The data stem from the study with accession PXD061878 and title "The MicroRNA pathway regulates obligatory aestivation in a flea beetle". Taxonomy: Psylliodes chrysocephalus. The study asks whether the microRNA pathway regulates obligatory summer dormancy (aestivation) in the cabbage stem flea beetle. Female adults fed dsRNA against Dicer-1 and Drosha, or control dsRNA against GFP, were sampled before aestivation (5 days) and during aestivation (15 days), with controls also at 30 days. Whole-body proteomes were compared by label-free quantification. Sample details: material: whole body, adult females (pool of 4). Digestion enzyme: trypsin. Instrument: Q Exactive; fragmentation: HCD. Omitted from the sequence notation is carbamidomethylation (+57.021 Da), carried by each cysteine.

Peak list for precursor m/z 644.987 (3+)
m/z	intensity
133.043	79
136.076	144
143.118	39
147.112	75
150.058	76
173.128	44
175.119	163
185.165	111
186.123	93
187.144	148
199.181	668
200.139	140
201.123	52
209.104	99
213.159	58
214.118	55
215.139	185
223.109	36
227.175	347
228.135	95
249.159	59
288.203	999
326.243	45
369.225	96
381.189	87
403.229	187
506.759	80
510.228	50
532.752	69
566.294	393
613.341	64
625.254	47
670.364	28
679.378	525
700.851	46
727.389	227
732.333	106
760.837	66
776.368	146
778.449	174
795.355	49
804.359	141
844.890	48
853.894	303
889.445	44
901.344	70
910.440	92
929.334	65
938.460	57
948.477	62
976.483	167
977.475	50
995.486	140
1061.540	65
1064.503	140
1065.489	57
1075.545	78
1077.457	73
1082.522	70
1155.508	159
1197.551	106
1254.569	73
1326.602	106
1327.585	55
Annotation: 288.203 is y2, 199.181 is a2, 679.378 is y5, 566.294 is y4, 227.175 is b2, 853.894 is y15^2, 403.229 is y3, 778.449 is y6, 175.119 is y1, 1155.508 is b11, 136.076 is immonium Y, 804.359 is y14^2, 995.486 is b10, 185.165 is int LV-28, 1197.551 is y10, 732.333 is y12^2, 1326.602 is y11, 910.440 is y16^2, 381.189 is int VSGH, 133.043 is immonium C(cam), 1254.569 is b12, 1082.522 is y9, 760.837 is y13^2, 213.159 is int LV, 1065.489 is y9-17, 938.460 is b9, 977.475 is b10-18, 795.355 is y14-18^2, 844.890 is y15-18^2, 326.243 is b3
Ranking: {"LLVSGHEDSGCVLYDIR": "99%"}
Mods: only the fixed ones
Formula: C83H133N23O28S
Protein's organism: Psylliodes chrysocephalus
Residues whose order the peaks leave open: none